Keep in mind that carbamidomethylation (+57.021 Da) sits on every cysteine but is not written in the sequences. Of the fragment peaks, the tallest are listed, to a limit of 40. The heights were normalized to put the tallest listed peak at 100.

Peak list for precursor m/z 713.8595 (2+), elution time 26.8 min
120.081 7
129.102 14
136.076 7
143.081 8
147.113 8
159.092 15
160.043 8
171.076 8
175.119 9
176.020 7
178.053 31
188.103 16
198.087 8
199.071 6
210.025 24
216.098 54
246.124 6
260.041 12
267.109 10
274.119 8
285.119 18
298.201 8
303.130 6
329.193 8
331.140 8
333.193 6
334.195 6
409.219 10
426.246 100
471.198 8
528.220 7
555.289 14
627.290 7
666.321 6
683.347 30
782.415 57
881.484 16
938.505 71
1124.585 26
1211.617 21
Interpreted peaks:
y1 175.119
y3 329.193
y4 426.246
y5 555.289
y6 683.347
y7 782.415
y8 881.484
y9 938.505
y10 1124.585
y11 1211.617
b2 216.098
b3 303.130
y4-NH3 409.219
y6-NH3 666.321
b2-H2O 198.087
b2-NH3 199.071
b3-H2O 285.119
b4-H2O 471.198
b5-H2O 528.220
b6-H2O 627.290
a2 188.103
int(SW-CO) 246.124
int(SW) 274.119
int(SWG) 331.140
immonium W 159.092
Candidate sequences:
* NTSWGVVQEPPGR (prob. 99%)
Modified residues: none; Chemical formula: C62H95N19O20; Monoisotopic mass: 1425.7001 Da; Bond coverage: 10 of 12; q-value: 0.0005; Precursor neutral mass: 1425.704 Da

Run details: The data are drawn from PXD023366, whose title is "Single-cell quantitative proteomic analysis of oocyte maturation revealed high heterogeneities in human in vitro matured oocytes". Sampled organism(s): Homo sapiens. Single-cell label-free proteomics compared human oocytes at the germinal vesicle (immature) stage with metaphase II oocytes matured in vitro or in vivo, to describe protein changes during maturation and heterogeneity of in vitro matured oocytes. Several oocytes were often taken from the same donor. The sample: material: oocyte (single cell); time: metaphase II; treatment: in vitro maturation. The digesting enzyme was trypsin. Spectra from Q Exactive HF, fragmentation method HCD.